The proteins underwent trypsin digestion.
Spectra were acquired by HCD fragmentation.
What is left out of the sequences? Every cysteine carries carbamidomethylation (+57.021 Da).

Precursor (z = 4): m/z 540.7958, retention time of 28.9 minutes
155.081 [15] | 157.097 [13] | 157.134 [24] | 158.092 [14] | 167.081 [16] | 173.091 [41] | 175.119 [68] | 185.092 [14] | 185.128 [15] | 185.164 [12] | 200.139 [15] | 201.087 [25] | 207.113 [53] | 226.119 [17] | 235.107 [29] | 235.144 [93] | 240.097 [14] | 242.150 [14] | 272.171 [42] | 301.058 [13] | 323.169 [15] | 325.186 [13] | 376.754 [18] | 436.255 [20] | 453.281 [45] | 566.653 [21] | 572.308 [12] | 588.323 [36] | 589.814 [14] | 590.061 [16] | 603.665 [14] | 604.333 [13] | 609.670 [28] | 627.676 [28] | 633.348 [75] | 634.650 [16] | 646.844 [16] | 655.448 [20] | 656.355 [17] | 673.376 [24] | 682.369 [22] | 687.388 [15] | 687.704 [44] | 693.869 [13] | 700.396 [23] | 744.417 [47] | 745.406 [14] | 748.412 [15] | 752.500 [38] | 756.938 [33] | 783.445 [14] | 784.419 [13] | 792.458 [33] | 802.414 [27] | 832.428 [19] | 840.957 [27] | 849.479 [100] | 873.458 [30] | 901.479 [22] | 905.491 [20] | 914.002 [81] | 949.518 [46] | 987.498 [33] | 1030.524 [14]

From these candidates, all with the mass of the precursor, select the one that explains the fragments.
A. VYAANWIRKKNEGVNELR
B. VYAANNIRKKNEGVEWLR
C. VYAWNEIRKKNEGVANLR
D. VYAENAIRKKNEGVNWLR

Which one? D, VYAENAIRKKNEGVNWLR. The number of matched b and y ions is 7 for A, 6 for B, 6 for C and 16 for D.

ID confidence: 99%
Annotation: y(14) 2+ = 849.479; a(2) = 235.144; y(15) 2+ = 914.002; y(16) 3+ = 633.348; y(1) = 175.119; int(YA-CO) = 207.113; y(6) = 744.417; y(16) 2+ = 949.518; y(17) 3+ = 687.704; int(AE-CO) = 173.091; y(4) = 588.323; y(8) = 987.498; y(13) 2+ = 792.458; y(12) 2+ = 756.938; y(7) = 873.458; int(YA) = 235.107; y(15) 3+ = 609.670; y(14)-NH3 2+ = 840.957; int(AE) = 201.087; int(AI-CO) = 157.134; y(11) 2+ = 700.396; y(14) 3+ = 566.653; y(15)-NH3 2+ = 905.491; y(5) = 687.388; int(AI) = 185.128; y(1)-NH3 = 158.092; y(13)-H2O 2+ = 783.445; int(GV) = 157.097
Another precursor seems to contribute: LQQEFEDKLEVEQQNKR [z=4] - b(2) = 242.150; y(5) = 673.376; y(6) = 802.414; y(7) = 901.479; y(8) = 1030.524